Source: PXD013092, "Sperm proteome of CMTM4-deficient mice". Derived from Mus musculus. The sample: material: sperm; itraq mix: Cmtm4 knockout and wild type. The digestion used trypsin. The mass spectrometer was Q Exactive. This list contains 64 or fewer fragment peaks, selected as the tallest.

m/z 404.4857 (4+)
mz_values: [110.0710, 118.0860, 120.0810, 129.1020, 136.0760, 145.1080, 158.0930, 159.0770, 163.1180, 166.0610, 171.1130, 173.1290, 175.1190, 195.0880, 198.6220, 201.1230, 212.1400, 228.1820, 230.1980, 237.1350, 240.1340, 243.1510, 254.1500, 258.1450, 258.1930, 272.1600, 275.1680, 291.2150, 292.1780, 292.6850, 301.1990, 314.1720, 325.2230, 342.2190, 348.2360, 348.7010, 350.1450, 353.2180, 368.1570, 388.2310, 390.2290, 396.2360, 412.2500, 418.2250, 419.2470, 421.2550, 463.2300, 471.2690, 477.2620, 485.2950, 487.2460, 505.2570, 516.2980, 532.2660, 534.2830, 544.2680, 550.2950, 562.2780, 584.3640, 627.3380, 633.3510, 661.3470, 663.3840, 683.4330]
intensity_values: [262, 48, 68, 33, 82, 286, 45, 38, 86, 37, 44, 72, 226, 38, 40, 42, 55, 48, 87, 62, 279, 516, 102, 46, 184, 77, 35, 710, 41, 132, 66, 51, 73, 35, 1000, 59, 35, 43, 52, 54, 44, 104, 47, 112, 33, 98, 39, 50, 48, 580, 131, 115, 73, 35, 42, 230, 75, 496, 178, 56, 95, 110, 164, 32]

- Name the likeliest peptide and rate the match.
  [iTRAQ4plex]-LC[Carbamidomethyl]SGVLGTVVHGK[iTRAQ4plex]
Match probability: 99%
Not ruled out: -

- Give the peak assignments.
  110.07 imm. H
145.11 tag ion
159.08 internal GT
171.11 internal LG
173.13 internal TV-CO
195.09 internal HG
201.12 internal TV
230.20 a1+
237.14 internal VH
240.13 internal GTV-H2O
243.15 y3++
254.15 internal LGT-H2O
258.15 internal GTV
258.19 b1+
272.16 internal LGT
291.22 y1+
292.69 y4++
342.22 y5++
348.24 y2+
390.23 a2+
412.25 y7-H2O++
418.23 b2+
421.26 y7++
477.26 a3+
485.30 y3+
487.25 b3-H2O+
505.26 b3+
534.28 a4+
544.27 b4-H2O+
562.28 b4+
584.36 y4+
633.35 a5+
661.35 b5+
683.43 y5+

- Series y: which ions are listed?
  y1, y2, y3, y4, y5 and y7.